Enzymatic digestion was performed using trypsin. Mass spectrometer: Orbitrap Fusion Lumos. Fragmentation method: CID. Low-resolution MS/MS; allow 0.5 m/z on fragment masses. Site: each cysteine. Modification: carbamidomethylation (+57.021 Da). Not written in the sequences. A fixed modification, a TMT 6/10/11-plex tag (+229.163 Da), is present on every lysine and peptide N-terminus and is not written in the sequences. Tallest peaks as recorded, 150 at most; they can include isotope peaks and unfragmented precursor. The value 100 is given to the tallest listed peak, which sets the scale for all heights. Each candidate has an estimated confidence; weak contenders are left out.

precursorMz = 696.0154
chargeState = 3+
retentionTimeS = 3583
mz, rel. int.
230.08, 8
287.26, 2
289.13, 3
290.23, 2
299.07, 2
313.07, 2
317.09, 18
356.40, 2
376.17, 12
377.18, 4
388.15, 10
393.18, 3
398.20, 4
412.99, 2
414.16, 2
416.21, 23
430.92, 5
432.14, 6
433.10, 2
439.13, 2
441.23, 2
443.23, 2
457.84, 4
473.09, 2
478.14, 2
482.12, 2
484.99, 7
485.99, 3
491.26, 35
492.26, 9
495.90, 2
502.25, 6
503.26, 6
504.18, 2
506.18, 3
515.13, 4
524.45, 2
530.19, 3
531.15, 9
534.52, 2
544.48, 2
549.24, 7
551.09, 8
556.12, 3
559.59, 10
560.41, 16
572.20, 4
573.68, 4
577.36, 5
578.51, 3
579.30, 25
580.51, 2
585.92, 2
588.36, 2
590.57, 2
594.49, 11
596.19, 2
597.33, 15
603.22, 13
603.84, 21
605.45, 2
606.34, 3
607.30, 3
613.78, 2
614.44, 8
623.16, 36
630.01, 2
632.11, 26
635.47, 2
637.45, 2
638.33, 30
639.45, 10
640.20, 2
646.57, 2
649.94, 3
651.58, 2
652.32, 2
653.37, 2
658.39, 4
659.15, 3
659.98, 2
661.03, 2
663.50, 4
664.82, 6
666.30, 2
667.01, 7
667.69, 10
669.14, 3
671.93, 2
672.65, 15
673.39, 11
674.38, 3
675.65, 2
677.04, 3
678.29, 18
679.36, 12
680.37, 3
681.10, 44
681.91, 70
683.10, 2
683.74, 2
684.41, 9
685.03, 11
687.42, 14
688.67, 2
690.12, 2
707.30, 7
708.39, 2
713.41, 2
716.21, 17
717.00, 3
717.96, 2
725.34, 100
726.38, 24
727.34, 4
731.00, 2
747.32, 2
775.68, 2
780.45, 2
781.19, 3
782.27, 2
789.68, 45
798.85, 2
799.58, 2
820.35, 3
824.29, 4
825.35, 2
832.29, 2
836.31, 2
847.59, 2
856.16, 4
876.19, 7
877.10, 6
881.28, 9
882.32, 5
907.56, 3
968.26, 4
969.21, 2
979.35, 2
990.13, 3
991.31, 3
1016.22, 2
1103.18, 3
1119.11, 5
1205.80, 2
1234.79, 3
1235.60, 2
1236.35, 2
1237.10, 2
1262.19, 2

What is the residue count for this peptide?
The peptide has 15 residues.

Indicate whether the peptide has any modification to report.
No modification to report.

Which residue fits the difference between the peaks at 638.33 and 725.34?
That is a gap of 87.01, so it matches serine (S) (residue mass 87.03).

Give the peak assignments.
y1 376.17
y1 M+1 377.18
y2 491.26
y2 M+1 492.26
b8++ 559.59
b9-H2O++ 594.49
b9++ 603.22
b10-H2O++ 623.16
b10++ 632.11
y3 638.33
y3 M+1 639.45
b11++ 681.10
y4 725.34
y4 M+1 726.38
b5 747.32
b13-H2O++ 789.68
y6 881.28
y6 M+1 882.32

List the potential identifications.
EADTTENQSGVSFDK (almost certain)

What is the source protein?
Sodium/potassium-transporting ATPase subunit alpha-1 (Atp1a1, Q8VDN2), residues 399 to 413.

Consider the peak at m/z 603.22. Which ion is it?
The m/z 603.22 peak is b9++, meaning the first 9 residues (EADTTENQS), charge 2+.

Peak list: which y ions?
y1, y2, y3, y4 and y6.